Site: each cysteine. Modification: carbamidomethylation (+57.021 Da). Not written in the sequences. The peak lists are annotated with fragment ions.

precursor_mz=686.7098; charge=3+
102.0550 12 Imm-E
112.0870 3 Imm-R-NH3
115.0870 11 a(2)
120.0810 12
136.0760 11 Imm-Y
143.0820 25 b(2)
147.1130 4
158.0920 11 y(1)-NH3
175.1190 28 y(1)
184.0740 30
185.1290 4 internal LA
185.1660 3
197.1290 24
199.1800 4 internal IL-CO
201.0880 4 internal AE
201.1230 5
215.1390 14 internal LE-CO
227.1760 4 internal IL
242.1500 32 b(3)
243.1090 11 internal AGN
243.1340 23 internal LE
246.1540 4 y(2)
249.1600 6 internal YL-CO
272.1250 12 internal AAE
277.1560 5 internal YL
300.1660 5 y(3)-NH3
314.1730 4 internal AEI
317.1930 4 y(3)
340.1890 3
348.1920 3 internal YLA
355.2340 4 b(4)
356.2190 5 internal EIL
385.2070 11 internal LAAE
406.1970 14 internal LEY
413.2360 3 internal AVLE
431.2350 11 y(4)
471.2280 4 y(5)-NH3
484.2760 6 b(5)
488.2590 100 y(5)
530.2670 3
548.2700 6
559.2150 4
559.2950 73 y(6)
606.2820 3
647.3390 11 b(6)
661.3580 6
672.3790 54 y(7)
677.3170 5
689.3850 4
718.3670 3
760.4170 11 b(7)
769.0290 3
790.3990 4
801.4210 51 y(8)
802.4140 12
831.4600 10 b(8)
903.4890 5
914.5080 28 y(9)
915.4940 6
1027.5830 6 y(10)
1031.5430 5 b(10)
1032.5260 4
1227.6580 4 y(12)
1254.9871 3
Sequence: AAVLEYLAAEILELAGNAAR
Certainty: very strong, 99%
Theoretical neutral mass: 2057.1157 Da
Precursor error: -3.9 ppm
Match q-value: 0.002
Source protein: Histone H2A (hh2a, Q8X132)
Residues: 55-74
Neutral mass: 2057.108 Da
Specificity: one end was not made by the enzyme
Stretches of unproven order: A9-E10

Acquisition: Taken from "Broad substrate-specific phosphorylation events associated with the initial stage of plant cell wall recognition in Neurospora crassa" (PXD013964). The sample was obtained from Neurospora crassa. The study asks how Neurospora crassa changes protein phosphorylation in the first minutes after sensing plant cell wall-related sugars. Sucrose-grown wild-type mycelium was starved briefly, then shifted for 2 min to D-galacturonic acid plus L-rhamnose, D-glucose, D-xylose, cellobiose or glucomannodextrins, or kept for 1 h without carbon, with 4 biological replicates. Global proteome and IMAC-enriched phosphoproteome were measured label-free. Sample details: strain: FGSC 2489; genotype: wild type; medium: Vogel's salts, pre-grown on 2% sucrose; treatment: D-galacturonic acid + L-rhamnose; dose: 1 mM each; time: 2 minute. The digesting enzyme was trypsin. MS/MS acquired on Q Exactive.